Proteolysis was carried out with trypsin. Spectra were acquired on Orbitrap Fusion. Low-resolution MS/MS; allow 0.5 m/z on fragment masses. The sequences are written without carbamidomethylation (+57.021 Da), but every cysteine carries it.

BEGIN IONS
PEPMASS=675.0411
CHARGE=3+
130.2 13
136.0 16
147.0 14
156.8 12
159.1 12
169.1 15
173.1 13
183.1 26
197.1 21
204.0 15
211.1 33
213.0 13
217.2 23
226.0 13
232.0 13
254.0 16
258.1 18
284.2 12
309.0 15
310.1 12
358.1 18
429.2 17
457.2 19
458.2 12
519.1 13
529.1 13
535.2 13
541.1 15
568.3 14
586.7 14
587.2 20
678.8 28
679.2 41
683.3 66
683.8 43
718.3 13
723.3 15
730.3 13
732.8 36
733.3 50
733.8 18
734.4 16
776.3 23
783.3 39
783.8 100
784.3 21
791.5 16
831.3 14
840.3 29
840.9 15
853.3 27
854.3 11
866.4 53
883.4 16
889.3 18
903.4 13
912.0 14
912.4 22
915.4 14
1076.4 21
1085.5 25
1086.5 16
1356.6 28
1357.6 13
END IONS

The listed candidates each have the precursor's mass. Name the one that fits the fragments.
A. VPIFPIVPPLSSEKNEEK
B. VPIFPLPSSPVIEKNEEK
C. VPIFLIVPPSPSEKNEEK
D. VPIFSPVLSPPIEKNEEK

Choice B, VPIFPLPSSPVIEKNEEK.

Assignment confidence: 99%
Fragment ions:
783.8  y_14++
679.2  y_12++
1356.6  y_12
1085.5  y_9
776.3  y_6
197.1  b_2
587.2  y_10++
457.2  b_4
889.3  y_7
258.1  y_2-H2O
429.2  a_4
1086.5  y_9 isotope
169.1  a_2
147.0  y_1
1357.6  y_12 isotope
519.1  y_4